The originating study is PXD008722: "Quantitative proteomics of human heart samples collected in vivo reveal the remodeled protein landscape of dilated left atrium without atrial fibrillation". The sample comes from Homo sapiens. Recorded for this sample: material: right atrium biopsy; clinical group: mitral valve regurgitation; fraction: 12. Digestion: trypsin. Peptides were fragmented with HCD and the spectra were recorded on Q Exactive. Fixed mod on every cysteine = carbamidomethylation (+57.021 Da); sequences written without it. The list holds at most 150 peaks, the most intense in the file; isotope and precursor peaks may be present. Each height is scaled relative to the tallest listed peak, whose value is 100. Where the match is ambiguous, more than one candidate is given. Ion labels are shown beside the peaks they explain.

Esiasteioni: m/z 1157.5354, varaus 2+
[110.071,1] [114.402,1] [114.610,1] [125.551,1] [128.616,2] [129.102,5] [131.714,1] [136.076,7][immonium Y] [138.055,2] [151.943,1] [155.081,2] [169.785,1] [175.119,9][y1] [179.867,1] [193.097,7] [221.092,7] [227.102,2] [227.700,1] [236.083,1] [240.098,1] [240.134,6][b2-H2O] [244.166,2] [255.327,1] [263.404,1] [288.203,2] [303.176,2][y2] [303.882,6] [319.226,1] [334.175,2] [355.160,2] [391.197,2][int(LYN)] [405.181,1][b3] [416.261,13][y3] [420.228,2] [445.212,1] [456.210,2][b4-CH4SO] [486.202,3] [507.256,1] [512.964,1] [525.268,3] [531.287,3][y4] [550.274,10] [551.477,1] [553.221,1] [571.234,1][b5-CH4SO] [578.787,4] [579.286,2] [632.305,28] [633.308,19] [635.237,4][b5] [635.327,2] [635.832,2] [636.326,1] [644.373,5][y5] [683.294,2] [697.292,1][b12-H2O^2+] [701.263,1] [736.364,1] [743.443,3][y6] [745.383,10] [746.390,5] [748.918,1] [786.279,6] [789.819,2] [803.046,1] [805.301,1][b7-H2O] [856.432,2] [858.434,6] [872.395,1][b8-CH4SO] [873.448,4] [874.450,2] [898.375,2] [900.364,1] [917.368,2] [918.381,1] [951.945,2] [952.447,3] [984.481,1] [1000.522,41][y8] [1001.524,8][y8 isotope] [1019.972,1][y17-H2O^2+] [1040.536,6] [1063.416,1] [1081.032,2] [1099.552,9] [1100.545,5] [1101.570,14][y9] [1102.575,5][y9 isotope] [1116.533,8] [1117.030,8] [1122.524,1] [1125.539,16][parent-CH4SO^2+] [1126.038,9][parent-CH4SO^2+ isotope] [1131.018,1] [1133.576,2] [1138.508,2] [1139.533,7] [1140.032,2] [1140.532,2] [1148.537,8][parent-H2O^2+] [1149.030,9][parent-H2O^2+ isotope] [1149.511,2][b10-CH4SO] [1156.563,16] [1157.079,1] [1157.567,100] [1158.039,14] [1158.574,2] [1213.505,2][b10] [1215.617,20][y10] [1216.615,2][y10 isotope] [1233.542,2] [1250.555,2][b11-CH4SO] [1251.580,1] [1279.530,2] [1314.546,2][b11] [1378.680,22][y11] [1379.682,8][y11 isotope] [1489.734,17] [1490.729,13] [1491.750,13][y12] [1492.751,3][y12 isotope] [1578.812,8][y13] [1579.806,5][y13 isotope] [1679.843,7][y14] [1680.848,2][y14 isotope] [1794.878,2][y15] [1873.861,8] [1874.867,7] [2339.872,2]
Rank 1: EKM(ox)DDTSLYNTPCVLDLQR, probability 99%
Modified residues: oxidation on M3
Calculated mass: 2313.0617 Da
Intensity explained: 38%
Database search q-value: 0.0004
Observed mass: 2313.056 Da
Order not shown by the fragments: E1-M3, P12-C13